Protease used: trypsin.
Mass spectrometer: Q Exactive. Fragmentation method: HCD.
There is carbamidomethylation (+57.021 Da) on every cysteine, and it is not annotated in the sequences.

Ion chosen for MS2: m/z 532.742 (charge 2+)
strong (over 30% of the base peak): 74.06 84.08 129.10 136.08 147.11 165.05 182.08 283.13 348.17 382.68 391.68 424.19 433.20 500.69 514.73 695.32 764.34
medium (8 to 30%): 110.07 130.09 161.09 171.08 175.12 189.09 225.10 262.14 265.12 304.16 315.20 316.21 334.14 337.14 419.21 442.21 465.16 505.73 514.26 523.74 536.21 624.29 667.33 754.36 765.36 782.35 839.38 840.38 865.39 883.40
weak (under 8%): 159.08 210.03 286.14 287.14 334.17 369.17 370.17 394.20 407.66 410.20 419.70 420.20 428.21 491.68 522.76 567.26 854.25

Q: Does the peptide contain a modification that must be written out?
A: Negative.

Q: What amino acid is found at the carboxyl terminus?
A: Y, tyrosine.

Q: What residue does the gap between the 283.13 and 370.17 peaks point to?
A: Delta = 87.04; match: serine (S) (residue mass 87.03).

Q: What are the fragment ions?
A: 182.08 (y(1) +Y); 283.13 (y(2) +T); 370.17 (y(3) +S); 840.38 (y(8)); 225.10 (b(2) +SH); 567.26 (b(5) +RDA); 624.29 (b(6) +G); 695.32 (b(7) +A); 348.17 (b(7)++); 782.35 (b(8) +S); 391.68 (b(8)++); 883.40 (b(9) +T); 442.21 (b(9)++); 265.12 (y(2)-H2O); 764.34 (b(8)-H2O); 382.68 (b(8)-H2O++); 865.39 (b(9)-H2O); 433.20 (b(9)-H2O++); 667.33 (a(7)); 754.36 (a(8)); 523.74 (p-H2O++); 159.08 (AS internal); 161.09 (ST-CO internal); 171.08 (ST-H2O internal); 189.09 (ST internal); 74.06 (Imm-T); 110.07 (Imm-H); 136.08 (Imm-Y)

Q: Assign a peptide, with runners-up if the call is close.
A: SHRDAGASTY
P(correct): 0.99

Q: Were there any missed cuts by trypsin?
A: Missed sites: 1, after R3.

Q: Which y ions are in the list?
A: y1, y2, y3 and y8.